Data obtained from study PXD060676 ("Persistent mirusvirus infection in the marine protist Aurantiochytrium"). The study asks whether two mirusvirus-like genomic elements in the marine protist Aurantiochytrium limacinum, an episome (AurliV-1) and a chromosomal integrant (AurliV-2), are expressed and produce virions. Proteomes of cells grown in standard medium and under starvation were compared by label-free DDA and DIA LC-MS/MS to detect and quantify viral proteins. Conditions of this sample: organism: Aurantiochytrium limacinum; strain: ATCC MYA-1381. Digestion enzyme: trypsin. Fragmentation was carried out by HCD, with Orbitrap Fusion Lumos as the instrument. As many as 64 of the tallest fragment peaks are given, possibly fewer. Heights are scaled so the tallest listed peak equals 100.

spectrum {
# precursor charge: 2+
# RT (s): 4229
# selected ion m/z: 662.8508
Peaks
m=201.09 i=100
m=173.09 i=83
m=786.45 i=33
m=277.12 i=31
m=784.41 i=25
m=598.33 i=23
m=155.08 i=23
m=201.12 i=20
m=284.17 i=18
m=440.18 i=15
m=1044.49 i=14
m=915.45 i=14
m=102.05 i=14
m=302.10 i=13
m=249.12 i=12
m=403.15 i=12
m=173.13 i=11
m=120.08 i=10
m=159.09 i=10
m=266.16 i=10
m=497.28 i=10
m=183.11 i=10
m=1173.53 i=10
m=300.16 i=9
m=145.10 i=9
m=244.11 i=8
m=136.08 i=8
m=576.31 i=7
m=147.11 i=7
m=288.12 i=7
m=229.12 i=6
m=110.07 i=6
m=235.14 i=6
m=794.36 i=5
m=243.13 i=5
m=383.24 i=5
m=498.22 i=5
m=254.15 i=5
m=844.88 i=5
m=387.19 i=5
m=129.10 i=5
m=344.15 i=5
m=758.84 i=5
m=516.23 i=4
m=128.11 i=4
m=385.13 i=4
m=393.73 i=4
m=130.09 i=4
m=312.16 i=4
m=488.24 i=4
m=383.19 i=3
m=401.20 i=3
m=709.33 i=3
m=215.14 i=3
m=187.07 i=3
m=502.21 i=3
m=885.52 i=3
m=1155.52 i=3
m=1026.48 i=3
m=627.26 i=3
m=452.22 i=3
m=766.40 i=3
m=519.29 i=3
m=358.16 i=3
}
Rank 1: FEYVPLGPFGAK
Confidence: high
Competing matches: -
PTMs: none
Formula: C66H93N13O16
Matched intensity: 25%
Bonds covered: 6 of 11
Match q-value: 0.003
Residues the ladder does not order: F1-E2, P5-L6, P8-A11
Peak assignments:
m/z 786.45: y8
m/z 277.12: b2
m/z 201.12: y2-NH3
m/z 440.18: b3
m/z 102.05: imm(E)
m/z 249.12: a2
m/z 120.08: imm(F)
m/z 136.08: imm(Y)
m/z 576.31: y6
m/z 147.11: y1
m/z 129.10: y1-H2O
m/z 393.73: y8++
m/z 130.09: y1-NH3
m/z 885.52: y9
m/z 519.29: y5